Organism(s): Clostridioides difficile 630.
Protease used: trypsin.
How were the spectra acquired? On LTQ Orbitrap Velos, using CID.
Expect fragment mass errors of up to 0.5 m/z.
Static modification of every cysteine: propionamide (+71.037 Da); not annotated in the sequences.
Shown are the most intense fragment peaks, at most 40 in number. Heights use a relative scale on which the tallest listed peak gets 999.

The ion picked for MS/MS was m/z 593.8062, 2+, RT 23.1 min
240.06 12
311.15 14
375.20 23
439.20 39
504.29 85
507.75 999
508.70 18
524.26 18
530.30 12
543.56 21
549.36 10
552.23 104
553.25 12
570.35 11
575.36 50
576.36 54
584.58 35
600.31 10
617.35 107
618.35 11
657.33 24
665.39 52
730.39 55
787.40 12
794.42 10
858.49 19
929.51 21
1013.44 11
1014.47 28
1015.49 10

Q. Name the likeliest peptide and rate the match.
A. EQAQIIENNK [confident]

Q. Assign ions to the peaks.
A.
240.06: b2-18
311.15: b3-18
375.20: y3
439.20: b4-18
504.29: y4
552.23: b5-18
570.35: b5
617.35: y5
618.35: y5 13C
665.39: b6-18
730.39: y6
794.42: b7-18
929.51: y8

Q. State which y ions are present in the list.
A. y3, y4, y5, y6 and y8.